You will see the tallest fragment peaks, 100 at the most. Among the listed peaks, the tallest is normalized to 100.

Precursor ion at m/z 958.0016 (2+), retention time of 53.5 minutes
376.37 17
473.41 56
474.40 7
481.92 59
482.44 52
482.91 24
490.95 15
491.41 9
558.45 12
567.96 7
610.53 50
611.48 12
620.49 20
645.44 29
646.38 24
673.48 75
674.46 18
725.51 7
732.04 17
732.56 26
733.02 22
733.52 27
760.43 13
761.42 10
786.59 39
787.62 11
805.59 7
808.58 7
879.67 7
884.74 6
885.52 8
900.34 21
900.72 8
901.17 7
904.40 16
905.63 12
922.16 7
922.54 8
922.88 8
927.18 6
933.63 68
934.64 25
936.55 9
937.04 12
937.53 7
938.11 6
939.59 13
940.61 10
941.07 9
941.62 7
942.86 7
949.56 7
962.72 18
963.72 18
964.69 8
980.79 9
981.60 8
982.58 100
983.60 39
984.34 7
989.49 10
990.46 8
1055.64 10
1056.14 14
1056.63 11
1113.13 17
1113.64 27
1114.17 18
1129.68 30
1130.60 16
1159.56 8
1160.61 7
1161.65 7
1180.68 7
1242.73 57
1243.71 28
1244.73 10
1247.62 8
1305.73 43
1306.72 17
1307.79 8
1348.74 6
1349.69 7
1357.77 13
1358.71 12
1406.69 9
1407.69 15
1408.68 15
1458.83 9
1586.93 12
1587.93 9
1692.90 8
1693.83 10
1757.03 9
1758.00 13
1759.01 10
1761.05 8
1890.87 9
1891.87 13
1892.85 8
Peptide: [+229.1629]-VGATDLFPC[+57.0215]N[+0.9840]FSK[+229.1629] (prob. 99%)
Mass error: -4.0 ppm
Cleavages seen: 10 of 12
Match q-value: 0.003
Assignments: 982.58 = y6 | 673.48 = b5 | 933.63 = b7 | 1242.73 = y8 | 610.53 = y3 | 1305.73 = b10 | 786.59 = b6 | 983.60 = y6 iso1 | 1129.68 = y7 | 645.44 = a5 | 1243.71 = y8 iso1 | 934.64 = b7 iso1 | 674.46 = b5 iso1 | 1306.72 = b10 iso1 | 376.37 = y1 | 1130.60 = y7 iso1 | 1357.77 = y9 | 1586.93 = y12 | 1358.71 = y9 iso1 | 611.48 = y3 iso1 | 558.45 = b4 | 787.62 = b6 iso1 | 1587.93 = y12 iso1 | 1458.83 = y10 | 885.52 = y5 | 725.51 = y4

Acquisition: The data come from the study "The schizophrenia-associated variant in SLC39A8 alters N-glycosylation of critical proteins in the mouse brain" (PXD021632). The sample: organism: Mus musculus; material: cerebral cortex; time: adult; extract: N-glycopeptides (HILIC and multi-lectin enrichment, PNGase F deglycosylated); fraction: 11. Cleavage enzyme: trypsin. Instrument = Orbitrap Fusion Lumos; fragmentation = CID. Low-resolution MS/MS; allow 0.5 m/z on fragment masses.